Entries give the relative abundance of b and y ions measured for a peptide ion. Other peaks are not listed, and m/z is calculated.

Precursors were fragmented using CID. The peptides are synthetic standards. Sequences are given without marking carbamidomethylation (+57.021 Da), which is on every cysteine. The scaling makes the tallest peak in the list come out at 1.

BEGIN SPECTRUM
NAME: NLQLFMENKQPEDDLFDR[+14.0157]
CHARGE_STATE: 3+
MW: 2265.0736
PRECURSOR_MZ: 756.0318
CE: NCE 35
	228.1343 = 0.02 = b2
	340.1741 = 0.01 = y5²⁺
	356.1928 = 0.09 = b3
	397.6876 = 0.01 = y6²⁺
	451.2299 = 0.07 = y3
	462.2089 = 0.01 = y7²⁺
	469.2769 = 0.09 = b4
	510.7353 = 0.68 = y8²⁺
	559.7868 = 0.04 = b9²⁺
	564.3140 = 0.05 = y4
	574.7646 = 0.02 = y9²⁺
	616.3453 = 0.09 = b5
	623.8161 = 0.31 = b10²⁺
	638.8120 = 0.04 = y10²⁺
	672.3425 = 0.04 = b11²⁺
	679.3409 = 0.09 = y5
	695.8335 = 0.07 = y11²⁺
	736.8638 = 0.05 = b12²⁺
	747.3858 = 0.34 = b6
	794.3679 = 0.15 = y6
	825.8751 = 0.20 = y13²⁺
	851.8907 = 0.06 = b14²⁺
	876.4284 = 0.05 = b7
	899.4092 = 0.37 = y14²⁺
	908.4327 = 0.07 = b15²⁺
	923.4105 = 0.05 = y7
	955.9513 = 0.34 = y15²⁺
	981.9669 = 0.04 = b16²⁺
	990.4713 = 0.03 = b8
	1020.4633 = 1.00 = y8
	1118.5663 = 0.08 = b9
	1148.5219 = 0.02 = y9
	1246.6249 = 0.29 = b10
END SPECTRUM

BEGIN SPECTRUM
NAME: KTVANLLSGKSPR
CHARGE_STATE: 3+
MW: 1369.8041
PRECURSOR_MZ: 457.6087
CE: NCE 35
	175.1190 = 0.01 = y1
	200.6314 = 0.01 = b4²⁺
	272.1717 = 0.05 = y2
	272.6637 = 0.01 = y5²⁺
	316.1797 = 0.12 = y6²⁺
	359.2037 = 0.12 = y3
	370.7369 = 0.01 = b7²⁺
	372.7218 = 0.02 = y7²⁺
	400.2554 = 0.01 = b4
	414.2529 = 0.02 = b8²⁺
	429.2638 = 0.03 = y8²⁺
	442.7636 = 0.01 = b9²⁺
	486.2853 = 0.05 = y9²⁺
	487.2987 = 0.03 = y4
	514.2984 = 0.03 = b5
	521.8038 = 0.23 = y10²⁺
	544.3202 = 0.11 = y5
	571.3380 = 0.39 = y11²⁺
	621.8619 = 1.00 = y12²⁺
	627.3824 = 0.24 = b6
	631.3522 = 0.31 = y6
	740.4665 = 0.03 = b7
	744.4363 = 0.04 = y7
	884.5200 = 0.01 = b9
	971.5632 = 0.01 = y9
END SPECTRUM

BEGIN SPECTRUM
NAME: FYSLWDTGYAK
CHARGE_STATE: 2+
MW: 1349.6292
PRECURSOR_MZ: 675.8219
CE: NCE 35
	218.1499 = 0.02 = y2
	311.1390 = 0.25 = b2
	381.2133 = 0.06 = y3
	398.1711 = 0.14 = b3
	438.2347 = 0.06 = y4
	511.2551 = 0.13 = b4
	520.7560 = 0.01 = y9²⁺
	539.2824 = 0.13 = y5
	602.2877 = 0.04 = y10²⁺
	654.3093 = 0.32 = y6
	697.3344 = 0.07 = b5
	812.3614 = 0.07 = b6
	840.3887 = 0.71 = y7
	913.4091 = 0.02 = b7
	953.4727 = 0.19 = y8
	970.4305 = 0.03 = b8
	1040.5048 = 1.00 = y9
	1133.4939 = 0.04 = b9
	1203.5681 = 0.02 = y10
	1204.5310 = 0.04 = b10
END SPECTRUM

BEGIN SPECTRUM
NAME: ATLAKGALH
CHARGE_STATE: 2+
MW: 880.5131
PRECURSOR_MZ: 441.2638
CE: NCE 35
	156.0768 = 0.96 = y1
	173.0921 = 0.11 = b2
	199.1133 = 0.02 = y4²⁺
	243.1577 = 0.14 = b5²⁺
	263.1608 = 0.04 = y5²⁺
	269.1608 = 0.13 = y2
	271.6685 = 0.01 = b6²⁺
	286.1761 = 0.11 = b3
	298.6794 = 0.05 = y6²⁺
	340.1979 = 0.11 = y3
	355.2214 = 1.00 = y7²⁺
	357.2133 = 0.17 = b4
	363.7291 = 0.03 = b8²⁺
	397.2194 = 0.50 = y4
	405.7452 = 0.45 = y8²⁺
	485.3082 = 0.05 = b5
	525.3143 = 0.35 = y5
	542.3297 = 0.05 = b6
	596.3515 = 0.55 = y6
	613.3668 = 0.09 = b7
	709.4355 = 0.46 = y7
	726.4509 = 0.62 = b8
	810.4832 = 0.01 = y8
END SPECTRUM

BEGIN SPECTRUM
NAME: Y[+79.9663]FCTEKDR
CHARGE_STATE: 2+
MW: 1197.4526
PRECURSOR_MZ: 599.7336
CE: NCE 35
	175.1190 = 0.11 = y1
	290.1459 = 0.15 = y2
	391.1053 = 0.22 = b2
	404.6845 = 0.60 = y6²⁺
	418.2408 = 0.42 = y3
	478.2187 = 0.32 = y7²⁺
	547.2834 = 0.34 = y4
	551.1360 = 1.00 = b3
	648.3311 = 0.63 = y5
	652.1837 = 0.02 = b4
	781.2263 = 0.06 = b5
	808.3618 = 0.53 = y6
	909.3212 = 0.01 = b6
	1024.3481 = 0.27 = b7
END SPECTRUM

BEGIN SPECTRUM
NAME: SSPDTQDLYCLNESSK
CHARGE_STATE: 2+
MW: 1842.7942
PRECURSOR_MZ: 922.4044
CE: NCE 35
	321.1768 = 0.02 = y3
	450.2195 = 0.02 = y4
	557.2659 = 0.03 = y9²⁺
	564.2624 = 0.06 = y5
	677.3464 = 0.05 = y6
	678.8087 = 0.01 = y11²⁺
	731.2842 = 0.02 = b7
	835.3723 = 1.00 = y14²⁺
	837.3771 = 0.23 = y7
	844.3683 = 0.03 = b8
	878.8884 = 0.01 = y15²⁺
	1000.4404 = 0.20 = y8
	1007.4316 = 0.05 = b9
	1113.5245 = 0.08 = y9
	1167.4623 = 0.01 = b10
	1228.5514 = 0.11 = y10
	1280.5464 = 0.02 = b11
	1356.6100 = 0.04 = y11
	1394.5892 = 0.01 = b12
	1457.6577 = 0.03 = y12
	1523.6318 = 0.02 = b13
END SPECTRUM

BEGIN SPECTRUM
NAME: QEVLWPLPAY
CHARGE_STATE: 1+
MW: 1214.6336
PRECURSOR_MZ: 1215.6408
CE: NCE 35
	350.1711 = 0.17 = y3
	357.1768 = 0.02 = b3
	463.2551 = 0.02 = y4
	470.2609 = 0.04 = b4
	560.3079 = 1.00 = y5
	656.3402 = 0.27 = b5
	746.3872 = 0.50 = y6
	753.3930 = 0.05 = b6
	859.4713 = 0.11 = y7
	866.4771 = 0.65 = b7
	958.5397 = 0.04 = y8
	963.5298 = 0.03 = b8
	1034.5669 = 0.35 = b9
END SPECTRUM

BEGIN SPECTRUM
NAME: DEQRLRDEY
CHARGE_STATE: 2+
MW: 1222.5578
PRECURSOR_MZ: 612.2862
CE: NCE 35
	182.0812 = 0.02 = y1
	245.0768 = 0.03 = b2
	373.1354 = 0.02 = b3
	399.7145 = 0.25 = b6²⁺
	426.1507 = 0.05 = y3
	457.2279 = 0.81 = b7²⁺
	490.2514 = 0.62 = y7²⁺
	521.7493 = 0.38 = b8²⁺
	529.2365 = 0.04 = b4
	554.7727 = 1.00 = y8²⁺
	582.2518 = 0.09 = y4
	642.3206 = 0.02 = b5
	695.3359 = 0.07 = y5
	913.4486 = 0.02 = b7
	1042.4912 = 0.02 = b8
END SPECTRUM

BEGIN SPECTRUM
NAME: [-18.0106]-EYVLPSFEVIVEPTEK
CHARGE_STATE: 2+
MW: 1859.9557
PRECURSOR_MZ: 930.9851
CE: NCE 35
	374.1711 = 0.18 = b3
	377.2031 = 0.02 = y3
	474.2558 = 0.39 = y4
	487.2551 = 0.19 = b4
	584.3079 = 0.02 = b5
	603.2985 = 0.55 = y5
	671.3399 = 0.02 = b6
	687.8612 = 1.00 = y12²⁺
	702.3668 = 0.30 = y6
	744.4033 = 0.37 = y13²⁺
	815.4509 = 0.36 = y7
	818.4083 = 0.03 = b7
	875.4691 = 0.02 = y15²⁺
	914.5193 = 0.13 = y8
	947.4509 = 0.04 = b8
	1043.5619 = 0.17 = y9
	1046.5193 = 0.17 = b9
	1159.6034 = 0.21 = b10
	1190.6304 = 0.05 = y10
	1258.6718 = 0.39 = b11
	1277.6624 = 0.03 = y11
	1374.7151 = 0.72 = y12
	1387.7144 = 0.14 = b12
	1487.7992 = 0.01 = y13
END SPECTRUM

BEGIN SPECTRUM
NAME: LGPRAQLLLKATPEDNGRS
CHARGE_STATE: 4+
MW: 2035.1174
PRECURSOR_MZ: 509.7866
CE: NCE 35
	171.1128 = 0.06 = b2
	217.1113 = 0.02 = y4²⁺
	274.6248 = 0.05 = y5²⁺
	312.1848 = 0.07 = b6²⁺
	319.1725 = 0.13 = y3
	368.7269 = 0.16 = b7²⁺
	387.6725 = 0.18 = y7²⁺
	396.5387 = 0.02 = y11³⁺
	421.6030 = 0.04 = b12³⁺
	424.2667 = 0.01 = b4
	425.2689 = 0.17 = b8²⁺
	433.2154 = 0.21 = y4
	434.2334 = 0.10 = y12³⁺
	453.9539 = 0.12 = b13³⁺
	471.9281 = 0.03 = y13³⁺
	473.7149 = 0.02 = y9²⁺
	481.8109 = 0.07 = b9²⁺
	495.3038 = 0.08 = b5
	496.9681 = 0.17 = b14³⁺
	535.3104 = 0.23 = b15³⁺
	537.7623 = 0.06 = y10²⁺
	548.2423 = 0.37 = y5
	573.3247 = 0.05 = b16³⁺
	581.3770 = 0.03 = b11²⁺
	592.3318 = 0.01 = b17³⁺
	594.3044 = 0.46 = y11²⁺
	622.6779 = 0.54 = y17³⁺
	623.3624 = 1.00 = b6
	631.9008 = 0.23 = b12²⁺
	641.6851 = 0.68 = y18³⁺
	644.3655 = 0.06 = b18³⁺
	650.8464 = 0.33 = y12²⁺
	677.2849 = 0.03 = y6
	707.3884 = 0.16 = y13²⁺
	736.4464 = 0.14 = b7
	744.9485 = 0.23 = b14²⁺
	774.3376 = 0.02 = y7
	802.4620 = 0.12 = b15²⁺
	849.5305 = 0.03 = b8
	962.6146 = 0.02 = b9
END SPECTRUM

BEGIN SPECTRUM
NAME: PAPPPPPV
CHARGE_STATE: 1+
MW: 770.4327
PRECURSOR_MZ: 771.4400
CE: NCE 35
	312.1918 = 0.22 = y3
	363.2027 = 0.03 = b4
	409.2445 = 0.42 = y4
	460.2554 = 0.02 = b5
	506.2973 = 0.51 = y5
	557.3082 = 0.01 = b6
	603.3501 = 1.00 = y6
	654.3610 = 0.03 = b7
	674.3872 = 0.02 = y7
END SPECTRUM

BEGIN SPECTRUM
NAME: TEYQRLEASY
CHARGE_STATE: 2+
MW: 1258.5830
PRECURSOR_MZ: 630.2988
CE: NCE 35
	182.0812 = 0.09 = y1
	231.0975 = 0.18 = b2
	269.1132 = 0.43 = y2
	340.1503 = 0.30 = y3
	394.1609 = 0.04 = b3
	460.7273 = 0.05 = b7²⁺
	469.1929 = 0.11 = y4
	496.2458 = 0.15 = b8²⁺
	515.2536 = 0.21 = y8²⁺
	522.2195 = 0.41 = b4
	539.7618 = 1.00 = b9²⁺
	582.2770 = 0.08 = y5
	678.3206 = 0.15 = b5
	738.3781 = 0.14 = y6
	791.4046 = 0.22 = b6
	866.4366 = 0.12 = y7
	920.4472 = 0.80 = b7
	991.4843 = 0.72 = b8
	1029.5000 = 0.41 = y8
	1078.5164 = 0.21 = b9
END SPECTRUM